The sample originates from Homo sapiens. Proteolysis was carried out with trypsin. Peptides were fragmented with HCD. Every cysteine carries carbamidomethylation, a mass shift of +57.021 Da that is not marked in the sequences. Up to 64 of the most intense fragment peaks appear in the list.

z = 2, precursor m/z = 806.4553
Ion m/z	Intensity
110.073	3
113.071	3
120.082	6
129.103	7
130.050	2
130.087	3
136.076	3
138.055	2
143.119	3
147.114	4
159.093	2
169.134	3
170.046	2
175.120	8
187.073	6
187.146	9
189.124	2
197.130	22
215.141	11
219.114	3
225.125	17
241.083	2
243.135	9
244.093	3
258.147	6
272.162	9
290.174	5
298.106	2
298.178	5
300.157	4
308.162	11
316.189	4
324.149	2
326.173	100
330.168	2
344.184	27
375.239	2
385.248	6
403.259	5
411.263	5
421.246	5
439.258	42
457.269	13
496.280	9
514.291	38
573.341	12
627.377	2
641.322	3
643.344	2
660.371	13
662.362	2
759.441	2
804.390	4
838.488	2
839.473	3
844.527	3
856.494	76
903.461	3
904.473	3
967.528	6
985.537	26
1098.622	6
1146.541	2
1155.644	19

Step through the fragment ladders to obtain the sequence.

Precursor (2+) at m/z 806.4553: neutral mass 1610.896 Da.

y-ion series, C-terminus onward, starting at 19.018 (water plus a proton):
y1 175.120: +156.102 = R
y3 375.239: +200.119 = possibly L/I + S, or T + V
y5 573.341: +198.102 = possibly P + T
y6 660.371: +87.030 = S
y7 759.441: +99.070 = V
y8 856.494: +97.053 = P
y9 985.537: +129.043 = E
y10 1098.622: +113.085 = L/I
y11 1155.644: +57.022 = G
Subtract the last y ion from the whole peptide (MH+): 456.26 = a gap that this step does not resolve

b ions: N-terminus first, starting mass one proton (1.007):
b1 130.050: +129.043 = maybe E
b2 243.135: +113.085 = L/I
b3 344.184: +101.049 = T
b4 457.269: +113.085 = L/I
b5 514.291: +57.022 = G
b6 627.377: +113.086 = L/I

Combined: (129.043 Da)LTLGLEPVS(198.102 Da)(200.119 Da)R. These steps give only the mass of each gap. L stands for leucine or isoleucine, which have the same mass.

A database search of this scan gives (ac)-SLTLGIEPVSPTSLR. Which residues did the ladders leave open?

(ac)-S weighs 129.043, for the gap of 129.043.
PT weighs 198.100, for the gap of 198.102.
SL weighs 200.116, for the gap of 200.119.
Peptide mass: 1610.888 Da (calculated).

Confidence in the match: secure
Peaks accounted for: 326.173 b3-H2O, 856.494 y8, 439.258 b4-H2O, 514.291 b5, 344.184 b3, 985.537 y9, 197.130 internal PV, 1155.644 y11, 225.125 b2-H2O, 457.269 b4, 660.371 y6, 573.341 y5, 215.141 a2, 496.280 b5-H2O, 272.162 internal TLG, 243.135 b2, 175.120 y1, 1098.622 y10, 967.528 y9-H2O, 385.248 internal LTLG, 316.189 a3, 300.157 internal GIE, 839.473 y8-NH3, 169.134 internal PV-CO, 759.441 y7, 130.050 b1, 838.488 y8-H2O, 643.344 y6-NH3, 627.377 b6, 375.239 y3